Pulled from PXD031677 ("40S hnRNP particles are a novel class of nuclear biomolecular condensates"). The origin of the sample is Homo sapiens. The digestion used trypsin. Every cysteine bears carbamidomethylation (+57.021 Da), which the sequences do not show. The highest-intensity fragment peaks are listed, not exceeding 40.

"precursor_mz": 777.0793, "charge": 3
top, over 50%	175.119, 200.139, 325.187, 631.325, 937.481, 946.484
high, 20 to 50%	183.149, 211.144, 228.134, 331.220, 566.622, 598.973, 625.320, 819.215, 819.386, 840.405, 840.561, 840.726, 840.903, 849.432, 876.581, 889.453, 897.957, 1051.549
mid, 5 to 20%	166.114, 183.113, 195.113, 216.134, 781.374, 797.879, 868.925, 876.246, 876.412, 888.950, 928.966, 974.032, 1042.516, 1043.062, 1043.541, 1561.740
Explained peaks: 175.119 = y1 +R, 331.220 = y2 +R, 166.114 = y2^2, 849.432 = y15^2, 897.957 = y16^2 +P, 946.484 = y17^2 +P, 1051.549 = y19^2 +PL, 228.134 = b2 +NL, 325.187 = b3 +P, 888.950 = y16-H2O^2, 937.481 = y17-H2O^2, 200.139 = a2, 183.149 = LP-CO internal, 195.113 = PP internal, 211.144 = LP internal, 889.453 = y16-H2O^2 isotope
Assignment: NLPLPPPPPPRGGDLMAYDRR
Conf.: 90%
Modified residues: none; Chemical formula: C104H165N31O28S; Monoisotopic mass: 2328.2161 Da; Precursor error: -0.0 ppm; Backbone bonds with an ion: 7 of 20; Protein: Heterogeneous nuclear ribonucleoprotein K (HNRNPK, P61978); Species: Homo sapiens; Order not shown by the fragments: N1-L2, P7-D19